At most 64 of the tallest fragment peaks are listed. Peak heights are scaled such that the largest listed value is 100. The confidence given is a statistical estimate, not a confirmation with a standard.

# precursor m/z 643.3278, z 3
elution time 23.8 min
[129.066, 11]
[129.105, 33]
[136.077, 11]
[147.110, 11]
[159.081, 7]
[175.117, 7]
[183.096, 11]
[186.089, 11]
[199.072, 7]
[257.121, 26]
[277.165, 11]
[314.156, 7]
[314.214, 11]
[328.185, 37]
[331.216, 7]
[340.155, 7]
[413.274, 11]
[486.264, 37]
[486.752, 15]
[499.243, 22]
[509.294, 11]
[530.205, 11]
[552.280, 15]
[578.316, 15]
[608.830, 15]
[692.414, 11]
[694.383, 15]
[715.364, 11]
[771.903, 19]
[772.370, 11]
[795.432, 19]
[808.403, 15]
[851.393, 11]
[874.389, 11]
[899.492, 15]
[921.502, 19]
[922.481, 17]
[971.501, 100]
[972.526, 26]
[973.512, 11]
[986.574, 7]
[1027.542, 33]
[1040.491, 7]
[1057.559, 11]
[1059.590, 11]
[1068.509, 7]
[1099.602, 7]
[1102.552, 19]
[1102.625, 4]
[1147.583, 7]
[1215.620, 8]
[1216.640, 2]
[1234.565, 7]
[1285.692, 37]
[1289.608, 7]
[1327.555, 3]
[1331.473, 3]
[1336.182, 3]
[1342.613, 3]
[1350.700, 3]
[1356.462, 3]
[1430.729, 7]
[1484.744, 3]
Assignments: 175.117 [y1], 277.165 [y4²⁺], 971.501 [y8], 486.264 [y8²⁺], 1102.552 [y9], 1215.620 [y10], 715.364 [y12²⁺], 771.903 [y13²⁺], 129.066 [b2], 257.121 [b3], 499.243 [b5], 328.185 [int(IDV)], 136.077 [immonium Y]
Possible sequences: {"AGQEIDVLMPGYTHLQR": 0.99}
Mods: none; Chemical formula: C84H134N24O26S; Precursor error: -0.3 ppm; Explained intensity: 36%; Backbone bonds with an ion: 9 of 16; Measured neutral mass: 1926.962 Da; Order not fixed by the main ion series: A1-G2, D6-V7, P10-T13, H14-Q16

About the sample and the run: Experimental condition: organism: Schwanniomyces etchellsii; strain: CECT 11406; material: yeast cells. The protein sample was treated with trypsin for digestion. Data acquired on TripleTOF 6600+.